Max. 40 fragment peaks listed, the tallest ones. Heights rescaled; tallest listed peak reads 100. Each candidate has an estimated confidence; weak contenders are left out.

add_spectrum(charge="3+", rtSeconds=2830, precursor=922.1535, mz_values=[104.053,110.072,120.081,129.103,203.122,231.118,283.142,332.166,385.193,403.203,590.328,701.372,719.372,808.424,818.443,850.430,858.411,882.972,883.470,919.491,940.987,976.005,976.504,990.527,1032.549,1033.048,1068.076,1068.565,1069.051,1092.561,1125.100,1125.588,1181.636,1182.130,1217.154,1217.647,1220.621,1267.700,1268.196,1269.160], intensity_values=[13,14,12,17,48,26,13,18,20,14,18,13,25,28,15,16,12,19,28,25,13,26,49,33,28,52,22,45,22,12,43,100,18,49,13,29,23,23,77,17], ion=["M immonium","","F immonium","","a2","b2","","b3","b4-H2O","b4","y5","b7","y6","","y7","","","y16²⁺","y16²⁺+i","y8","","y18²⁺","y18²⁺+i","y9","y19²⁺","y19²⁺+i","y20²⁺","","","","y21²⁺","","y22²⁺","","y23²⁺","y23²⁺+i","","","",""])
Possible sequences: {"MVTALNAIADDRFSGLVATVESINTR": 0.99}
Formula: C118H198N34O40S
Calculated monoisotopic mass: 2763.4225 Da
Mass error: +5.8 ppm
Share of listed intensity explained: 56%
Source protein: Phosphoenolpyruvate synthase (DVU_0152, Q72FR1)

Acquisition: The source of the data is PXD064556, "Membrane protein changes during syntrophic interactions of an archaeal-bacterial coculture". The study covers Nitratidesulfovibrio vulgaris str. Hildenborough and Methanococcus maripaludis S2. Conditions of this sample: material: whole cells; medium: CCMA medium, anaerobic, 37 °C; time: stationary phase. Enzyme: trypsin. Instrument and fragmentation method: Orbitrap Exploris 480, HCD.